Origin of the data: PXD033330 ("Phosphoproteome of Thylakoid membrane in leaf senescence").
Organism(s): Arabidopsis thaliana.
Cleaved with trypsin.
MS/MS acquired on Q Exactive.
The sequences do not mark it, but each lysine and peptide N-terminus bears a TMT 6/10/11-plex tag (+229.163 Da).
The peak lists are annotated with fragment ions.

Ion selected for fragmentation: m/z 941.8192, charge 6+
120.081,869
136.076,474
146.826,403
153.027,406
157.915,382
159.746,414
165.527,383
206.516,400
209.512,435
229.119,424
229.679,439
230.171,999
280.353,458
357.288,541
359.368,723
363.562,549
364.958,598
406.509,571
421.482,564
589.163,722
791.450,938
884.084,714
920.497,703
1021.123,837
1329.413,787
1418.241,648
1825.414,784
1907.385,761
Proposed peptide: unidentified